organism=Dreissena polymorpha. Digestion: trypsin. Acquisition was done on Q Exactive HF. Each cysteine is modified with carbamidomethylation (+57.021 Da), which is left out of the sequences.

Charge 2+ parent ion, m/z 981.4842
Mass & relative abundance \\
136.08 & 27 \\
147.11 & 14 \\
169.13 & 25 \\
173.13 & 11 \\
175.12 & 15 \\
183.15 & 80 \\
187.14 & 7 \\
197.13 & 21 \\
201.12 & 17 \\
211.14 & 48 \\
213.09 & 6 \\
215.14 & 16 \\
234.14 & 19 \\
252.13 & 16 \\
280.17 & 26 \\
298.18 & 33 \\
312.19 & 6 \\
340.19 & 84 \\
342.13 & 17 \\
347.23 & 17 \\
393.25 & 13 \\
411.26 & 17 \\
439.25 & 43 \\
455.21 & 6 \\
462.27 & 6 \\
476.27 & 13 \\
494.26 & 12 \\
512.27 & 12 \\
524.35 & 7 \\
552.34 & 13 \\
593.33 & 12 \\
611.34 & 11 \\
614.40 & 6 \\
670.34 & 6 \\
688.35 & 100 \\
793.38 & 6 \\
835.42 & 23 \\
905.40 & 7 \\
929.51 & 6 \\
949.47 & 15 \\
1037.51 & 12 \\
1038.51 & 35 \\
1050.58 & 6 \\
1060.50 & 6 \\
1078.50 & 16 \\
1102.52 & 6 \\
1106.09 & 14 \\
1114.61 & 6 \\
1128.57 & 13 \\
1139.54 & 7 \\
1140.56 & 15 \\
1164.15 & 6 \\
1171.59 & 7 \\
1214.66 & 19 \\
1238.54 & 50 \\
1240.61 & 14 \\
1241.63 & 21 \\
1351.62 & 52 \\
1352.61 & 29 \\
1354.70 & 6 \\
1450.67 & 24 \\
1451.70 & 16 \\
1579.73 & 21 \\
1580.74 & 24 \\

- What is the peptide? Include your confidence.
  {"ATPIEVLCENFPDELSK": "high"}

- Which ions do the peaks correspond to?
  147.11 = y1 | 234.14 = y2 | 252.13 = b3-H2O | 312.19 = int. TPI | 340.19 = int. PIE | 342.13 = int. PDE | 347.23 = y3 | 439.25 = int. PIEV | 455.21 = int. PDEL | 476.27 = y4 | 494.26 = b5-H2O | 512.27 = b5 | 552.34 = int. PIEVL | 593.33 = b6-H2O | 611.34 = b6 | 670.34 = y6-H2O | 688.35 = y6 | 835.42 = y7 | 949.47 = y8 | 1060.50 = y9-H2O | 1078.50 = y9 | 1238.54 = y10 | 1351.62 = y11 | 1579.73 = y13 | 1580.74 = y13 13C

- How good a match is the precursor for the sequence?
  We calculate m/z 981.4799, so the error is +4.4 ppm.

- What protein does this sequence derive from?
  non-specific serine/threonine protein kinase (DPMN_114453, A0A9D4KJD4), residues 271 to 287.

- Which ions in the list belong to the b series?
  b5 and b6.